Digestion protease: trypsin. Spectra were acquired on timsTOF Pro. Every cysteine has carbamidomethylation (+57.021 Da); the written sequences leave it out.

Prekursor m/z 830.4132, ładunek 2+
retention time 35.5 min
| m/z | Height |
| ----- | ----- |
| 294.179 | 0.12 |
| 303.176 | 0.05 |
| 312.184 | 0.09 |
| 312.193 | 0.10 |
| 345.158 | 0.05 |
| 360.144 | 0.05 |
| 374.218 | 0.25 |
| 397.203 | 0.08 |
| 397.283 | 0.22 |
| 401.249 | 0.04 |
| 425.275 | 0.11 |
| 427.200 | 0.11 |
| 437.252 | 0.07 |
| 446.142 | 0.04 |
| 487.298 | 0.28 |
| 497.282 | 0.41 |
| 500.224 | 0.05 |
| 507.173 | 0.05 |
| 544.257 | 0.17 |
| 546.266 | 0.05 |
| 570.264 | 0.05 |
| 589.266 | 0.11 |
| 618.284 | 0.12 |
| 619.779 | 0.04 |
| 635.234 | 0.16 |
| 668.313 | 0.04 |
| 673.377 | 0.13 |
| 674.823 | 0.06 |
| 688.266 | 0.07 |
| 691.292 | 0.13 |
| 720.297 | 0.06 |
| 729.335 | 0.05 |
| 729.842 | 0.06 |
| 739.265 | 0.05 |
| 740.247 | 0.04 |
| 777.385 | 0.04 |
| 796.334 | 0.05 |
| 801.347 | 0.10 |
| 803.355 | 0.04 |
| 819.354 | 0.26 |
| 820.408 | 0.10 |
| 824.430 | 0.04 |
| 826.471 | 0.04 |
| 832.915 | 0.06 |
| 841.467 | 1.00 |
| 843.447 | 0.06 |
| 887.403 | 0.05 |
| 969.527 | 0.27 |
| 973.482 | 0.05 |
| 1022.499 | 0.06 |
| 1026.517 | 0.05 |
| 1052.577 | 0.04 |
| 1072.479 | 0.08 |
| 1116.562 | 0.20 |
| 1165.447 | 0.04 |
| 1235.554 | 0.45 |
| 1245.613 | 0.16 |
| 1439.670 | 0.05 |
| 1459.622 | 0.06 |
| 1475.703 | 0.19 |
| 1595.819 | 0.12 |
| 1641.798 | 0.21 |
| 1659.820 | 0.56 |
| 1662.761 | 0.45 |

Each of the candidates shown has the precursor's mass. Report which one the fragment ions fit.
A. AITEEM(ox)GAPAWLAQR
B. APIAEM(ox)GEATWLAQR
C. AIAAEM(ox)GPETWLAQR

A - AITEEM(ox)GAPAWLAQR. Count of matched b and y ions: 12 for A, 4 for B and 5 for C.

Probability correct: 0.99
Matched peaks: y2 303.176; y3 374.218; y4 487.298; y5 673.377; y7 841.467; y9 969.527; y10 1116.562; y11 1245.613; y13 1475.703; b5 544.257; b6 691.292; b8 819.354; y7-NH3 824.430; y13-H2O++ 729.335; y13-NH3++ 729.842; b4-H2O 397.203; b8-H2O 801.347; precursor 1659.820; TEEM(ox) internal 507.173